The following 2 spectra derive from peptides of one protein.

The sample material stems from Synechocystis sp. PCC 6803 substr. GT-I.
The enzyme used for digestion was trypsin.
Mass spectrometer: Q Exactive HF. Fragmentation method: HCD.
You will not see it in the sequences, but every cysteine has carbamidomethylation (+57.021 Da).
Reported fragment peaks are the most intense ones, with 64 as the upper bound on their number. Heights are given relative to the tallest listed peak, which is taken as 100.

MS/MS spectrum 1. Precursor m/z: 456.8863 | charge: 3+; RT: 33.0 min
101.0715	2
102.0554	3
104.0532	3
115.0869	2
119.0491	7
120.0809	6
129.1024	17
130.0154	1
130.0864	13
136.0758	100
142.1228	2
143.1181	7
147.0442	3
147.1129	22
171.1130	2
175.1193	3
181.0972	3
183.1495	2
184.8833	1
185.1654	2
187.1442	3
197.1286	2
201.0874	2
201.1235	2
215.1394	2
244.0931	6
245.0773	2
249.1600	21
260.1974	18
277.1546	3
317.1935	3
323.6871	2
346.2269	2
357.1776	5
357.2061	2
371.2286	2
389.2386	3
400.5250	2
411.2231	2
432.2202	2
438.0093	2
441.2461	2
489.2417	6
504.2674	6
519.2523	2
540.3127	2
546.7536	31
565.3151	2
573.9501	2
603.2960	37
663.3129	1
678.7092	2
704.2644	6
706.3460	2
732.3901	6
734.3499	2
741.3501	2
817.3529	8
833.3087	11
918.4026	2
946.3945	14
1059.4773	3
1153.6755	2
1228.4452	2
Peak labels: 136.08 = imm. Y, 603.30 = y10++, 546.75 = y9++, 147.11 = y1+, 249.16 = a2+, 260.20 = y2+, 129.10 = y1-H2O+, 130.09 = y1-NH3+, 489.24 = y8++, 504.27 = y4+, 102.06 = imm. E, 277.15 = b2+, 104.05 = imm. M, 389.24 = y3+, 371.23 = y3-H2O+, 245.08 = int DE, 706.35 = y6+, 734.35 = b6+, 663.31 = b5+
Candidates, best first:
#1 YLDRN[Deamidated]AMDELK	99%

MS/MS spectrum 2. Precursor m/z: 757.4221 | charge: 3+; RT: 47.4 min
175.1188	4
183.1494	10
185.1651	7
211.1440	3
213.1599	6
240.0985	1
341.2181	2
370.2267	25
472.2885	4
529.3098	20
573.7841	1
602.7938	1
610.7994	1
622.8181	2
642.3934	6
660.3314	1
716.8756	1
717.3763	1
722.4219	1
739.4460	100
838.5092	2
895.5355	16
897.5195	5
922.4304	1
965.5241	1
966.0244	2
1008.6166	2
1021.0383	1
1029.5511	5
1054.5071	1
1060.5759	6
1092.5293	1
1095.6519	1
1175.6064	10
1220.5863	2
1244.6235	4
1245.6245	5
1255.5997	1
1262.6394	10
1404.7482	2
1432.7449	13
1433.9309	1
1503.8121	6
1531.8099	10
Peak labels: 739.45 = y7+, 370.23 = y7++, 529.31 = y5+, 895.54 = y9+, 1432.74 = b13+, 1531.81 = b14+, 183.15 = int PI-CO, 1175.61 = b10+, 1262.64 = b11+, 185.17 = a2+, 213.16 = b2+, 642.39 = y6+, 1503.81 = a14+, 1060.58 = b9+, 897.52 = b8+, 1245.62 = b11-H2O+ iso1, 1029.55 = y19++, 1244.62 = b11-H2O+, 472.29 = y4+, 175.12 = y1+, 211.14 = int PI, 966.02 = y18++ iso1, 622.82 = b11-H2O++, 1008.62 = y10+, 838.51 = y8+, 1404.75 = a13+, 341.22 = b3+, 722.42 = y7-NH3+, 965.52 = y18++, 717.38 = b13++ iso1, 1095.65 = y11+, 716.88 = b13++, 1021.04 = y19-NH3++
Candidates, best first:
#1 VLQGLRETYN[Deamidated]SLGVPIGPTVR	99%

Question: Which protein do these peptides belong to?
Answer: Allophycocyanin subunit beta-18 (apcF, P74551).

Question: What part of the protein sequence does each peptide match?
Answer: YLDRNAMDELK (18-28), VLQGLRETYNSLGVPIGPTVR (109-129).

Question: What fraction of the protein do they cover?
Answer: 19% coverage, from 32 of 169 residues.